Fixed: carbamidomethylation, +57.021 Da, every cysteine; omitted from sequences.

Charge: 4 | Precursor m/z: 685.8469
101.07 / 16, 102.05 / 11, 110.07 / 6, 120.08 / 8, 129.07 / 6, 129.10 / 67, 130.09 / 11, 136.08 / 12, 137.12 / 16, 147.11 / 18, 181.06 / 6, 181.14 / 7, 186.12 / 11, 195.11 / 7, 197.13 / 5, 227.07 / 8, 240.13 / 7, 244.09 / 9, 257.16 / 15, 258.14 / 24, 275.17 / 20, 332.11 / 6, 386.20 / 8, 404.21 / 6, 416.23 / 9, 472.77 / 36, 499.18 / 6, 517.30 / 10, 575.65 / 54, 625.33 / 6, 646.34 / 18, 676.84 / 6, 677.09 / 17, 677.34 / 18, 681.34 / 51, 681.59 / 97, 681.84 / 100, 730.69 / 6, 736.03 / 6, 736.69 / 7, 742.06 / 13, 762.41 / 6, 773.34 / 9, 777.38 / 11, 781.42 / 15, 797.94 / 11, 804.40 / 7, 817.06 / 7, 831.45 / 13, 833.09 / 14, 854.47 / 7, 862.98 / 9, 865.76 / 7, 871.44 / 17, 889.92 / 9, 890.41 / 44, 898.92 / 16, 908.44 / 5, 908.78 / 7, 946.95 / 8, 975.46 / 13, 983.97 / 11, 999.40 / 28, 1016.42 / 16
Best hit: QDSGEVREDLRLPEGDLGKEIEQK, 0.99
Modifications: none; Monoisotopic mass: 2739.3675 Da; Precursor mass error: -3.3 ppm; From protein: Eukaryotic translation initiation factor 5A-1 (EIF5A, P63241); Position in protein: 103-126
Marked peaks:
| m/z | ion |
|---|---|
| 147.11 | y1 |
| 275.17 | y2 |
| 404.21 | y3 |
| 517.30 | y4 |
| 646.34 | y5 |
| 831.45 | y7 |
| 416.23 | y7^2 |
| 472.77 | y8^2 |
| 862.98 | y15^2 |
| 575.65 | y15^3 |
| 742.06 | y19^3 |
| 833.09 | y22^3 |
| 871.44 | y23^3 |
| 244.09 | b2 |
| 1016.42 | b9 |
| 898.92 | b16^2 |
| 983.97 | b18^2 |
| 129.10 | y1-H2O |
| 130.09 | y1-NH3 |
| 257.16 | y2-H2O |
| 258.14 | y2-NH3 |
| 386.20 | y3-H2O |
| 854.47 | y15-NH3^2 |
| 227.07 | b2-NH3 |
| 499.18 | b5-H2O |
| 999.40 | b9-NH3 |
| 889.92 | b16-H2O^2 |
| 890.41 | b16-NH3^2 |
| 946.95 | b17-NH3^2 |
| 975.46 | b18-NH3^2 |
| 101.07 | a1 |
| 681.34 | prec-H2O^4 |
| 681.59 | prec-NH3^4 |
| 186.12 | internal-GK |
| 102.05 | imm E |
| 681.84 | prec-NH3^4 isotope |

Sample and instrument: Origin (species): Homo sapiens. The experiment used HCD for fragmentation.